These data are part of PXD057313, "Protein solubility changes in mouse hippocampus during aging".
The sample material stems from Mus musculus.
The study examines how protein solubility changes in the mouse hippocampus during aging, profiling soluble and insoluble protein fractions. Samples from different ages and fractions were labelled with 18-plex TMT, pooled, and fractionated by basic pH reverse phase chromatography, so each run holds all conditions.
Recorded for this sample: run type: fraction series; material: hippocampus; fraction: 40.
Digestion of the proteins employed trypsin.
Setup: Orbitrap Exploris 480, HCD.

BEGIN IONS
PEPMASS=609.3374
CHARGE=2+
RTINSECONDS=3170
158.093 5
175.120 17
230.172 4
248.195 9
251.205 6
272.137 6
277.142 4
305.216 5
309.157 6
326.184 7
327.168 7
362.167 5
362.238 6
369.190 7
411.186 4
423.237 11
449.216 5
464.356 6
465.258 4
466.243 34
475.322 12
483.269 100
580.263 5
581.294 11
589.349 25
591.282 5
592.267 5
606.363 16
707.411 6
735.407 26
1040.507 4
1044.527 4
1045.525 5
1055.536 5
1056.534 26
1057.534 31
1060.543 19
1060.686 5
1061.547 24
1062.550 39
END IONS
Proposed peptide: [TMTpro]-GIMEPPNR
P(correct): 98%
Mods: a TMTpro tag on the N-terminus
Calculated monoisotopic mass: 1216.6559 Da
Cleavages seen: 5 of 7
Source protein: Capping protein inhibiting regulator of actin like (Cracdl, E9Q3M9)
Organism: Mus musculus
Residues the ladder does not order: P5-N7
Annotation: 483.269 -> y4 | 466.243 -> y4-NH3 | 735.407 -> b4 | 175.120 -> y1 | 606.363 -> b3 | 475.322 -> b2 | 369.190 -> y3-NH3 | 707.411 -> a4 | 272.137 -> y2-NH3 | 362.238 -> b1 | 309.157 -> int PPN | 158.093 -> y1-NH3 | 305.216 -> whole tag | 465.258 -> y4-H2O